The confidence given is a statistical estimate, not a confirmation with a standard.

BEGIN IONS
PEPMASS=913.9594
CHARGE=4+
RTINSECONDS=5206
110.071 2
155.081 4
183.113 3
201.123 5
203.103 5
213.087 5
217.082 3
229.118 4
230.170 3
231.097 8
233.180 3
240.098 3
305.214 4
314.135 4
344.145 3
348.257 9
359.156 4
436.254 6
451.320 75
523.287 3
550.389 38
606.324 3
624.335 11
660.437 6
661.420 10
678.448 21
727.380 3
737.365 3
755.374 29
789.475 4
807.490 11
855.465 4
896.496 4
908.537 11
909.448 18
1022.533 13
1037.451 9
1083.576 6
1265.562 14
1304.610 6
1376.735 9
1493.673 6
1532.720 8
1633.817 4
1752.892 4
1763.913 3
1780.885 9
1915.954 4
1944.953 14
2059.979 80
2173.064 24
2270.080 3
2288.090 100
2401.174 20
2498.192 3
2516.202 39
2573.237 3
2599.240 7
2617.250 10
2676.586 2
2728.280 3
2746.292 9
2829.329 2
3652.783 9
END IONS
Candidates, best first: {"(tmtpro)-MSTMPGLPTRPC(cam)FYDIDLDTETEQVK(tmtpro)": "almost certain, 99%"}
Theoretical neutral mass: 3651.8120 Da | Precursor error: -1.0 ppm | Share of listed intensity explained: 47% | Bond coverage: 14 of 25 | From protein: Monofunctional C1-tetrahydrofolate synthase, mitochondrial (Mthfd1l, B2GUZ3) | Position in protein: 949-974 | Taxon: Rattus norvegicus | Stretches of unproven order: P5-G6, P8-R10, P11-C12, Y14-E21
Matched peaks:
451.320	y1
550.389	y2
678.448	y3
807.490	y4
908.537	y5
436.254	b1
523.287	b2
624.335	b3
755.374	b4
909.448	b6
1022.533	b7
1376.735	b10
1633.817	b12
1780.885	b13
660.437	y3-18
661.420	y3-17
789.475	y4-18
606.324	b3-18
737.365	b4-18
2270.080	b17-17
2498.192	b19-17
2599.240	b20-17
2728.280	b21-17
2829.329	b22-17
727.380	a4
1752.892	a13
155.081	internal-PG
201.123	internal-DI-28
203.103	internal-TE-28
213.087	internal-TE-18
217.082	internal-DT
229.118	internal-DI
231.097	internal-TE
344.145	internal-DID
359.156	internal-TEQ
305.214	tag ion

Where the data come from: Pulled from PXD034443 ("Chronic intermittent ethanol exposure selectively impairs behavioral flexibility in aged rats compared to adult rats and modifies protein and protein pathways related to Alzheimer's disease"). This sample is of Rattus norvegicus origin. The protein sample was treated with trypsin for digestion. Instrument | Q Exactive HF.